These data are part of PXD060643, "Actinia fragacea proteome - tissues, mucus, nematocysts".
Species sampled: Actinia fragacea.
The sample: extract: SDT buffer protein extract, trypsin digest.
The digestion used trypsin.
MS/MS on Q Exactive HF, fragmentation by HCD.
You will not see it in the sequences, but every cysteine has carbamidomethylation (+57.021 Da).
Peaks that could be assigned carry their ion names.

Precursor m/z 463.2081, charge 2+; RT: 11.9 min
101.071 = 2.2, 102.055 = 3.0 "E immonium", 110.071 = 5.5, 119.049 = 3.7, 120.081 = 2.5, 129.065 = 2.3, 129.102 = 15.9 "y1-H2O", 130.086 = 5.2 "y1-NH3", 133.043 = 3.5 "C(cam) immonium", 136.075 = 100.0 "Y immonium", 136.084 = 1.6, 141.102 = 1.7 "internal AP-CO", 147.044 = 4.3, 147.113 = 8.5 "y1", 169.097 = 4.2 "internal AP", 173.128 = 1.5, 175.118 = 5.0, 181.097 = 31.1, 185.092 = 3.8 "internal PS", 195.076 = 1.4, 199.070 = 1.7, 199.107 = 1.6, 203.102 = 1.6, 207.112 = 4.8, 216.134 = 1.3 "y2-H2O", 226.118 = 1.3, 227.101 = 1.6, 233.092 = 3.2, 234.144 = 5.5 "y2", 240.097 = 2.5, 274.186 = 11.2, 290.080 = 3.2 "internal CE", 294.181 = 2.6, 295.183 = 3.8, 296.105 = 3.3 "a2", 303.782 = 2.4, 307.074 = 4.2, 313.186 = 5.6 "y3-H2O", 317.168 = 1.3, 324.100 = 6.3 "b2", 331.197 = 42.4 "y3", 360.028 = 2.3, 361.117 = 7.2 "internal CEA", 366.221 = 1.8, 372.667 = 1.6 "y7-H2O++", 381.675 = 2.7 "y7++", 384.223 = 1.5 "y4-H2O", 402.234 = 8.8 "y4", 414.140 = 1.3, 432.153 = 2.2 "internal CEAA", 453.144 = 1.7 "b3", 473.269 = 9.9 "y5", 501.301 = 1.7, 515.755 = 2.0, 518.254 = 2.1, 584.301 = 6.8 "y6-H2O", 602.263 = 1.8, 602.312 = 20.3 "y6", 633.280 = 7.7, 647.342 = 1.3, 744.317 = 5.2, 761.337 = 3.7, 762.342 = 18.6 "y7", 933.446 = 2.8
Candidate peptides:
* YCEAAPSK (prob. 99%)
Modifications: only the fixed ones | Molecular formula: C39H60N10O14S | Calculated mass: 924.4011 Da | Explained intensity: 68% | Cleavages seen: 7 of 7 | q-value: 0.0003 | Neutral mass: 924.402 Da | Order taken from the database: none